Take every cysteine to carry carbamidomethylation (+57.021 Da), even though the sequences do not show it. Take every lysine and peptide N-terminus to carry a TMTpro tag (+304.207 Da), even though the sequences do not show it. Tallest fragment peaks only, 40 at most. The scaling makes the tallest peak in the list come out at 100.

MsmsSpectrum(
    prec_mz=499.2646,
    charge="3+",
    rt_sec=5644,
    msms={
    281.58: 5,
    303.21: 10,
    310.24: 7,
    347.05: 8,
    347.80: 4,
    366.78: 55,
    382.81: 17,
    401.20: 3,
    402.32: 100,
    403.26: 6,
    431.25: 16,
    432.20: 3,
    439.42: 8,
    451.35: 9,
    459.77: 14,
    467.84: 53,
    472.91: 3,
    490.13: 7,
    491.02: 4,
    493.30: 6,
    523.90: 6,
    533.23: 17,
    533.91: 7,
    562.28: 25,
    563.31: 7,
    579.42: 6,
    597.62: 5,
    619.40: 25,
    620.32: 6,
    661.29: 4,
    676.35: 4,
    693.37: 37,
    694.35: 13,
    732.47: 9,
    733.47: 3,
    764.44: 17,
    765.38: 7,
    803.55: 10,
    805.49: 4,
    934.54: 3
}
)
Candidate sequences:
1. DAQIAMMQQR	99%
Mods: only the fixed ones | Formula: C55[13C]7H107N17[15N]2O19S2 | Calculated monoisotopic mass: 1494.7608 Da | Precursor error: +7.5 ppm | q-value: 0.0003 | Protein: Nuclear mitotic apparatus protein 1 (NUMA1, Q14980) | Taxon: Homo sapiens | Residues the ladder does not order: D1-Q3
Peak assignments:
ion	m/z
y2	303.21
y5^2	347.05
b4^2	366.78
y6^2	382.81
b5^2	402.32
y3	431.25
y3 iso1	432.20
y7^2	439.42
b6^2	467.84
b7^2	533.23
y4	562.28
y4 iso1	563.31
b3	619.40
b3 iso1	620.32
b9^2	661.29
y5-17	676.35
y5	693.37
y5 iso1	694.35
b4	732.47
b4 iso1	733.47
y6	764.44
y6 iso1	765.38
b5	803.55
b6	934.54

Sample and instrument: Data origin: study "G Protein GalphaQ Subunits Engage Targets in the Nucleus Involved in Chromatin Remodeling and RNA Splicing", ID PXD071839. Material from Homo sapiens was analysed. Sample details: strain: HEK293A; material: cells; extract: streptavidin pulldown of biotinylated proteins; multiplexed conditions: Galphaq(Q209L)-TurboID, Galphaq(wild type)-TurboID, TurboID-CaaX control. Protein cleavage by trypsin. Acquired on Orbitrap Fusion with CID. MS2 resolution: low (0.5 m/z tolerance).